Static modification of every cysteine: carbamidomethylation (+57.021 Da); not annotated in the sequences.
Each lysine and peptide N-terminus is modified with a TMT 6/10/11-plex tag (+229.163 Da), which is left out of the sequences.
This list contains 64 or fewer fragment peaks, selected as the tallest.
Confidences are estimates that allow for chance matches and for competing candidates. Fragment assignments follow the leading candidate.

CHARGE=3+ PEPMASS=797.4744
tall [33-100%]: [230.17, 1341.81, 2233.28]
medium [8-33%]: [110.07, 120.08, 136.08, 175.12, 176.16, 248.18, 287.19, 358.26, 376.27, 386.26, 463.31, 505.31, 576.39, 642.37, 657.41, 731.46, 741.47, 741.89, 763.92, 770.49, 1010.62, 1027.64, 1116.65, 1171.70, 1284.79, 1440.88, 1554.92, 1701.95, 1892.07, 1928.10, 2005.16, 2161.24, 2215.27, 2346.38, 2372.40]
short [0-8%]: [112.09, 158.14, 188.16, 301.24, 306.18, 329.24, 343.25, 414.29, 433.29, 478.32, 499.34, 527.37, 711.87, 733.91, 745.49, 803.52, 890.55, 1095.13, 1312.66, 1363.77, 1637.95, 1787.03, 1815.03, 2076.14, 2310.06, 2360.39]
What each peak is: 376.27 (y(1)+); 463.31 (y(2)+); 576.39 (y(3)+); 803.52 (y(5)+); 890.55 (y(6)+); 1363.77 (y(10)+); 1892.07 (y(15)+); 2005.16 (y(16)+); 287.19 (b(1)+); 386.26 (b(2)+); 499.34 (b(3)+); 657.41 (b(5)+); 770.49 (b(6)+); 1027.64 (b(8)+); 1701.95 (b(14)+); 1815.03 (b(15)+); 1928.10 (b(16)+); 1787.03 (y(14)-H2O+); 1010.62 (b(8)-NH3+); 505.31 (b(8)-H2O++); 358.26 (a(2)+); 112.09 (R-NH3 immonium); 120.08 (F immonium); 230.17 (whole tag)
Peptide candidates:
1. GVLSAITRPTQFSNIISK | secure
Theoretical neutral mass: 2389.4099 Da
Error: -3.6 ppm
Share of listed intensity explained: 38%
Backbone bonds with an ion: 12 of 17
Protein match: E3 UFM1-protein ligase 1 homolog (v1g184952, A7S2N8)
Residues: 194-211
Organism: Nematostella vectensis
Measured neutral mass: 2389.401 Da
Residues the ladder does not order: S4-A5, T7-R8, P9-F12

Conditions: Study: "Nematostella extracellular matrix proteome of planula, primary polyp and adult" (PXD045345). Sample species: Nematostella vectensis. Sample details: material: decellularized mesoglea (extracellular matrix). Proteins were subjected to digestion with trypsin. For these measurements the instrument was Q Exactive.